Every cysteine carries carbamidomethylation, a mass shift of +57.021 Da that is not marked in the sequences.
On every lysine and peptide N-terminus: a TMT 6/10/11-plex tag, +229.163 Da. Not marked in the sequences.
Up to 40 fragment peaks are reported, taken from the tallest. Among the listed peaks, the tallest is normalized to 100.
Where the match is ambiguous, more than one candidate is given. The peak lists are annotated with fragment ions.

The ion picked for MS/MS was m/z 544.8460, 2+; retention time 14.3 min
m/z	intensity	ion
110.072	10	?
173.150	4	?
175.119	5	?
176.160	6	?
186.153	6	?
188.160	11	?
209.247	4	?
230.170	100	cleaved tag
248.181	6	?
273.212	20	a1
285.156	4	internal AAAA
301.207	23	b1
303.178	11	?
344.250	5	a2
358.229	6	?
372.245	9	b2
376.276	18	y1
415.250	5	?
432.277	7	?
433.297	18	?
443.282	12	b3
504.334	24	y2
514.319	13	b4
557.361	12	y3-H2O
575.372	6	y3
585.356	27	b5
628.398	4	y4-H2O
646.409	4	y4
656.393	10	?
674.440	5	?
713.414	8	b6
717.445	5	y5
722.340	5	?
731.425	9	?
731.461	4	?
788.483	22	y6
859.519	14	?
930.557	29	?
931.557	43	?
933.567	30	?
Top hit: AAAAAQK (very strong, 99%)
Elemental formula: C42[13C]8H87N11[15N]2O13; Monoisotopic mass: 1087.6755 Da; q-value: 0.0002; Order not fixed by the main ion series: none

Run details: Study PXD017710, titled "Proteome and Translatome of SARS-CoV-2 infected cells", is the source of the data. In terms of species, the sample is from Homo sapiens. Sample details: run type: fraction series; material: cells; fraction: 4. Digestion was done with trypsin. Peptides were fragmented with HCD and the spectra were recorded on Q Exactive HF.